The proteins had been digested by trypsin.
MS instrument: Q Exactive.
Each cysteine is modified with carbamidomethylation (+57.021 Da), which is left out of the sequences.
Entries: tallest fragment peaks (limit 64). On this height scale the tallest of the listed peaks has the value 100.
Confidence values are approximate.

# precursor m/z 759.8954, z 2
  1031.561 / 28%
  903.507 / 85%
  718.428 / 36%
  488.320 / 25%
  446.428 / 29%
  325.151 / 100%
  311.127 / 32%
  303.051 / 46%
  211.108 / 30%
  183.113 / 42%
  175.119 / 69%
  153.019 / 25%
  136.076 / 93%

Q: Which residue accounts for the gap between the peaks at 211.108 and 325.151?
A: gap=114.043; residue=asparagine (N); residue mass=114.043

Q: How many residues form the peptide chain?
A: The peptide has 13 residues.

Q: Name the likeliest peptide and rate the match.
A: (pyro)-QVNYQGQMVSLIR
Certainty: 0.99

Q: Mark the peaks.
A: 136.076 = immonium Y, 175.119 = y1+, 183.113 = a2+, 211.108 = b2+, 325.151 = b3+, 488.320 = y4+, 718.428 = y6+, 903.507 = y8+, 1031.561 = y9+